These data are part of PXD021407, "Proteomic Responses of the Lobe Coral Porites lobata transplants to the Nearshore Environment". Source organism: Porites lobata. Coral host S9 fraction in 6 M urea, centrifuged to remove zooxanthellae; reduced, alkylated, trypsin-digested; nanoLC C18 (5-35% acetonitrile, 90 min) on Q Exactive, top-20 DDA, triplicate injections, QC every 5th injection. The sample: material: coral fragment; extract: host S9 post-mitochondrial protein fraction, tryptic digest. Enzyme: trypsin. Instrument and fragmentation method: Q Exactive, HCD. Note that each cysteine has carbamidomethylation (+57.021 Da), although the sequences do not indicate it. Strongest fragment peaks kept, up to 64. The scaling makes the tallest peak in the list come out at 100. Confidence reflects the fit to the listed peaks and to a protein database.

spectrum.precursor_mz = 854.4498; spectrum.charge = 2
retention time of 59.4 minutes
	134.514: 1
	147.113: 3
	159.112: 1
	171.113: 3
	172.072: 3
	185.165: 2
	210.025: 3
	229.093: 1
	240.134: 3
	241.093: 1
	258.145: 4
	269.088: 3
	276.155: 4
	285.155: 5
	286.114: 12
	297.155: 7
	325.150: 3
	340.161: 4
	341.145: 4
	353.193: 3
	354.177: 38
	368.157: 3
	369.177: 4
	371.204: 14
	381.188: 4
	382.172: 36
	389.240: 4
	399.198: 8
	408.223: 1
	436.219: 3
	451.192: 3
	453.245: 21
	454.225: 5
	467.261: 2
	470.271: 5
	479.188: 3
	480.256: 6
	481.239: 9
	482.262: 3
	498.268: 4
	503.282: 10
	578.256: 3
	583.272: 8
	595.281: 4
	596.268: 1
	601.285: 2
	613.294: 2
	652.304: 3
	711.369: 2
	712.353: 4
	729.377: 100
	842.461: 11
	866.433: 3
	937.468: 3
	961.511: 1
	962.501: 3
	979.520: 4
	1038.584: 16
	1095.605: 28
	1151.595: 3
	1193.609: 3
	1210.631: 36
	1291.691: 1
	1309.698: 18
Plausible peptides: {"GGNGLVDGPVIPENLEK": "very high"}
Modifications: none
Molecular formula: C74H122N20O26
Error: +0.7 ppm
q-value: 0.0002
Protein: Urease (PLOB_00039705, A0ABN8MXF7)
Organism: Porites lobata
Precursor neutral mass: 1706.885 Da
Fragment annotation: 729.377 is y6, 382.172 is b5-NH3, 1210.631 is y11, 1095.605 is y10, 1309.698 is y12, 1038.584 is y9, 371.204 is a5, 286.114 is b4, 842.461 is y7, 503.282 is y4, 481.239 is b6-NH3, 583.272 is internal PENLE, 399.198 is b5, 480.256 is b6-H2O, 470.271 is a6, 285.155 is internal NGL, 979.520 is b11, 341.145 is internal PEN, 498.268 is b6, 258.145 is y2-H2O, 381.188 is b5-H2O, 389.240 is y3, 712.353 is y6-NH3, 369.177 is internal VDGP, 595.281 is b7-H2O, 276.155 is y2, 172.072 is internal GN, 171.113 is internal GL, 147.113 is y1, 652.304 is b8-H2O, 866.433 is b10, 962.501 is b11-NH3, 269.088 is b4-NH3, 1193.609 is y11-NH3, 613.294 is b7, 711.369 is y6-H2O, 596.268 is b7-NH3, 229.093 is b3, 961.511 is b11-H2O, 1291.691 is y12-H2O